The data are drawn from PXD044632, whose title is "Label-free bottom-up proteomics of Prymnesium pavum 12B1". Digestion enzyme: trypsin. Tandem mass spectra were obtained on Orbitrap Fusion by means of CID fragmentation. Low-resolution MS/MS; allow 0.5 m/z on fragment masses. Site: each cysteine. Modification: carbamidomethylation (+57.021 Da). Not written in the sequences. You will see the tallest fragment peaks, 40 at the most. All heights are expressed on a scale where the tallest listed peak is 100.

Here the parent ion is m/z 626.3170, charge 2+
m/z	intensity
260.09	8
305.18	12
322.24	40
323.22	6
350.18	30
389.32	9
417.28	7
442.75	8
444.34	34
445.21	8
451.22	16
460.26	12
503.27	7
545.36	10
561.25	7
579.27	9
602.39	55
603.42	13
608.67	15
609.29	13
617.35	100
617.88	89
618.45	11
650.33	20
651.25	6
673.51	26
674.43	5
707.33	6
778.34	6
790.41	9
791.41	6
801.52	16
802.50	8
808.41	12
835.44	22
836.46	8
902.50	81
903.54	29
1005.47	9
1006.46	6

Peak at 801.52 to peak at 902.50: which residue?
The gap comes to 100.98. The residue that fits is threonine (T), residue mass 101.05.

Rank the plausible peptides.
WYTQAGTPTVK
Confidence in the match: 0.99

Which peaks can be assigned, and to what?
322.24 a2+
350.18 b2+
442.75 y9-H2O++
444.34 y4+
445.21 y4+ iso1
451.22 b3+
545.36 y5+
561.25 b4-H2O+
579.27 b4+
602.39 y6+
603.42 y6+ iso1
617.35 p-H2O++
650.33 b5+
651.25 b5+ iso1
673.51 y7+
674.43 y7+ iso1
707.33 b6+
790.41 b7-H2O+
801.52 y8+
802.50 y8+ iso1
808.41 b7+
902.50 y9+
903.54 y9+ iso1
1006.46 b9+

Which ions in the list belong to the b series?
b2, b3, b4, b5, b6, b7 and b9.

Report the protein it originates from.
Aminopeptidase N (AB1Y20_007280, A0AB34IX24), residues 474 to 484.

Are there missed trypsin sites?
None were missed.

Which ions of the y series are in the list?
y4, y5, y6, y7, y8 and y9.